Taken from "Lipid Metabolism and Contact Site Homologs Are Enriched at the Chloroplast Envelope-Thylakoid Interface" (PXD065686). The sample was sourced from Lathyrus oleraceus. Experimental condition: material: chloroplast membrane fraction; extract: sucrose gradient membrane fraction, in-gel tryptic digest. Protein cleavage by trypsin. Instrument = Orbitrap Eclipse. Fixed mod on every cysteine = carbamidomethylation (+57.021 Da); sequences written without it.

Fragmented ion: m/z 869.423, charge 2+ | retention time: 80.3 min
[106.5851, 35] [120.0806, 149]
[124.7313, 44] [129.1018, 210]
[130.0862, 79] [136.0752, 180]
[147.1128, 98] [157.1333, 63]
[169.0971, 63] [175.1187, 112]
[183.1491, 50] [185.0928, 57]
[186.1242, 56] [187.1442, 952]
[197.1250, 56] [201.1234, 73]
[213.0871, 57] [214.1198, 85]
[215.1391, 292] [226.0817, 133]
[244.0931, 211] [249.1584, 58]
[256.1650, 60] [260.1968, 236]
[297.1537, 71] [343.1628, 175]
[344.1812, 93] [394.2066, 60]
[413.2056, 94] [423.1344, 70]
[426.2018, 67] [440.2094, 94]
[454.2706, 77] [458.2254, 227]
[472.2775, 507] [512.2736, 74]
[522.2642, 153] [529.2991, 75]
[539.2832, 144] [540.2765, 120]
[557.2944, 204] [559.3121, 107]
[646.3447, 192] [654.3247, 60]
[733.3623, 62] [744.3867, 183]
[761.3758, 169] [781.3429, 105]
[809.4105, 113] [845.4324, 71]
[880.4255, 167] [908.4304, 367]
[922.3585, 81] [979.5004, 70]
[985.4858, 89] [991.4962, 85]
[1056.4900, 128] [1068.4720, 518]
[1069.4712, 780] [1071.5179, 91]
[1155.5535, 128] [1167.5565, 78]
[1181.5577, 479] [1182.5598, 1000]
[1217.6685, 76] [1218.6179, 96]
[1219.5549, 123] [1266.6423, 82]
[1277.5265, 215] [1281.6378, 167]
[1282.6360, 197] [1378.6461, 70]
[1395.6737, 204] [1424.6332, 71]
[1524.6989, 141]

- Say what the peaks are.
  147.1128 → y1 +K
260.1968 → y2 +L
472.2775 → y4 +PD
559.3121 → y5 +S
646.3447 → y6 +S
761.3758 → y7 +D
908.4304 → y8 +F
1068.4720 → y9 +C
1181.5577 → y10 +I
215.1391 → b2 +TI
344.1812 → b3 +E
458.2254 → b4 +N
557.2944 → b5 +V
129.1018 → y1-H2O
130.0862 → y1-NH3
454.2706 → y4-H2O
197.1250 → b2-H2O
440.2094 → b4-H2O
539.2832 → b5-H2O
540.2765 → b5-NH3
187.1442 → a2
529.2991 → a5
185.0928 → int(SP)
186.1242 → int(NV-CO)
213.0871 → int(PD)
214.1198 → int(NV)
226.0817 → int(EN-H2O)
244.0931 → int(EN)
343.1628 → int(ENV)
413.2056 → int(SPDL)
423.1344 → int(CFD)
120.0806 → imm(F)

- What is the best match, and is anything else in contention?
  TIENVICFDSSPDLK
Conf.: almost certain

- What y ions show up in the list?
  y1, y2, y4, y5, y6, y7, y8, y9 and y10.